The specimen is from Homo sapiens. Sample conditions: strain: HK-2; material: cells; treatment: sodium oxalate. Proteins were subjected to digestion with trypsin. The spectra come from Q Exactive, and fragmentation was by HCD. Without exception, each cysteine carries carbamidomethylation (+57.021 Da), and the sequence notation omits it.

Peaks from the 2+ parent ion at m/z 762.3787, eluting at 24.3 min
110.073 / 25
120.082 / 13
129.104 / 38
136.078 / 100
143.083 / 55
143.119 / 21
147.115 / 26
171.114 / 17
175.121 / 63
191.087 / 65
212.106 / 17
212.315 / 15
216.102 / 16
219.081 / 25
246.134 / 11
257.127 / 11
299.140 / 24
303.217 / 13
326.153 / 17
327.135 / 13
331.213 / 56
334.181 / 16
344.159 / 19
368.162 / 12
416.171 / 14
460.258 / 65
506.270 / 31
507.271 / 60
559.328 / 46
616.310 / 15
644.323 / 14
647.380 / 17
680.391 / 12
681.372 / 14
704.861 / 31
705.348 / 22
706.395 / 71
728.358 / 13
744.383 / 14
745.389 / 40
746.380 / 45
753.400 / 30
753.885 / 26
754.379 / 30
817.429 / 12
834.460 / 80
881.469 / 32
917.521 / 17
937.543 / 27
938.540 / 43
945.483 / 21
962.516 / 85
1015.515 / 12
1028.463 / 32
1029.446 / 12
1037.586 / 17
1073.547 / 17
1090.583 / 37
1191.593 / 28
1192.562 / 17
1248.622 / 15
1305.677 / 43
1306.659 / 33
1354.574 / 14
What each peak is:
120.082	imm(F)
175.121	y1
191.087	a2
216.102	internal-GGT
219.081	b2
257.127	internal-QQ
331.213	y3
344.159	internal-GGTQ
416.171	b5-H2O
460.258	y4
559.328	y5
616.310	y11-NH3^2
644.323	y12-H2O^2
706.395	y6
817.429	y7-NH3
834.460	y7
945.483	y8-NH3
962.516	y8
1073.547	y9-NH3
1090.583	y9
1305.677	y12
What it could be:
1. SMGGTQQQFVEGVR (prob. 0.99)
Elemental formula: C63H102N20O22S; Error: +15.1 ppm; Cleavages seen: 9 of 13; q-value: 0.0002; Protein: Catenin beta-1 (CTNNB1, P35222); Protein positions: 552-565; Protein's organism: Homo sapiens